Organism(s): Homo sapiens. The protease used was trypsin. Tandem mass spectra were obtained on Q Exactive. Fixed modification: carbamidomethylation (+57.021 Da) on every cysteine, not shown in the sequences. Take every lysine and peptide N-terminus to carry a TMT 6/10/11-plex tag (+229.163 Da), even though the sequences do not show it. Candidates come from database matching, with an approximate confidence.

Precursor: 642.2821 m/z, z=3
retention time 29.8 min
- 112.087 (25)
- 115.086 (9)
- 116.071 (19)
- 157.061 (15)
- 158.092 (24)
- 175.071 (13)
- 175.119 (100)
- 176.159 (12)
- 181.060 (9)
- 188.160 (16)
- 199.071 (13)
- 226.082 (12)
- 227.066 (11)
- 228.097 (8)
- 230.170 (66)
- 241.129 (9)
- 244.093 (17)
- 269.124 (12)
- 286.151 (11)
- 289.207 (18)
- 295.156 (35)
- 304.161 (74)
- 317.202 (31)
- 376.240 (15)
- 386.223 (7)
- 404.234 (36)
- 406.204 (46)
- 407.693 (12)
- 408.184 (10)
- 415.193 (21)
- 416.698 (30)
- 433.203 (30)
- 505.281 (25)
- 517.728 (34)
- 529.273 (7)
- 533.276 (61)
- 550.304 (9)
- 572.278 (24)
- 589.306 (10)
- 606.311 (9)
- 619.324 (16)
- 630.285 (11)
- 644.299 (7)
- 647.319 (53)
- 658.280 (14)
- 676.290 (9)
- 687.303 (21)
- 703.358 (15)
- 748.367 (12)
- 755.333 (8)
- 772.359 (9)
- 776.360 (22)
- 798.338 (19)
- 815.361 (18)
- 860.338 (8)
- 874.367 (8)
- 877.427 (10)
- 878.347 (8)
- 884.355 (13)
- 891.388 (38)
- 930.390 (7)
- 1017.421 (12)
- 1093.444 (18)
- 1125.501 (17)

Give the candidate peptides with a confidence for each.
SSENEDSDQDREER
ID confidence: 99%

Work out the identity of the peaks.
175.119 y1+
304.161 y2+
230.170 tag ion
533.276 b3+
647.319 b4+
891.388 b6+
404.234 b2+
295.156 y4++
517.728 y8++
317.202 b1+
416.698 y6++
433.203 y3+
505.281 a3+
112.087 R-NH3 immonium
158.092 y1-NH3+
572.278 y4-NH3+
776.360 b5+
687.303 y5-NH3+
415.193 y3-H2O+
1093.444 b8+
815.361 y6-NH3+
289.207 a1+
244.093 internal-EN
619.324 a4+
376.240 a2+
226.082 internal-EN-H2O
748.367 a5+
407.693 y6-H2O++
1017.421 y8-NH3+
286.151 y2-H2O+
408.184 y6-NH3++
589.306 y4+
874.367 b6-NH3+
386.223 b2-H2O+
930.390 y7-NH3+